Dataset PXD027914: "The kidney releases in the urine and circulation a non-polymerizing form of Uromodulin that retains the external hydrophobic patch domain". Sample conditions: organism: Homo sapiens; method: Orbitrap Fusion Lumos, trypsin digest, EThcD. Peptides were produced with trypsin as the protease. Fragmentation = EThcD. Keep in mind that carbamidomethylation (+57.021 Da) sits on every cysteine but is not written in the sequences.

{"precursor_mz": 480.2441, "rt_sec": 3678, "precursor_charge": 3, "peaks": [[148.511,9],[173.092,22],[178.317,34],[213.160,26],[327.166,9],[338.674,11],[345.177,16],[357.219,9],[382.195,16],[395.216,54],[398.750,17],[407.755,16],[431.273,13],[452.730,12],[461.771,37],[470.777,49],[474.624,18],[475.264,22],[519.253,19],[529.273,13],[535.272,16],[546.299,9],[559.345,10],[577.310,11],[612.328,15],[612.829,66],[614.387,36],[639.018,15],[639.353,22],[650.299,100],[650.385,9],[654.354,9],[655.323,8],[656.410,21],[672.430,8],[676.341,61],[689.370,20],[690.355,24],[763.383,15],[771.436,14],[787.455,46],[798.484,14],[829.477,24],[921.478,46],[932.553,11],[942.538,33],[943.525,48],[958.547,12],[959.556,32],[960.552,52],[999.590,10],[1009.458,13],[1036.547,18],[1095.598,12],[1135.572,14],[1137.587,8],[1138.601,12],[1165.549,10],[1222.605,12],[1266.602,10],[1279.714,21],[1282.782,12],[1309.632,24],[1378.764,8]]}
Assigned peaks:
b6++ 338.674
y7++ 382.195
b7++ 395.216
c4 431.273
b8++ 452.730
z5 519.253
b5 529.273
y5 535.272
c5 546.299
y6 650.299
c12++ 655.323
b6 676.341
y7 763.383
c8 921.478
z9 1009.458
c10 1135.572
z11 1165.549
c11 1222.605
z12 1266.602
c12 1309.632
Best match: RTVGDFIDDVSSK - 0.99
Formula: C61H99N17O23 | Theoretical neutral mass: 1437.7100 Da | Explained intensity: 34% | Backbone bonds with an ion: 10 of 12 | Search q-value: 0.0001 | Order not shown by the fragments: V3-G4, D9-V10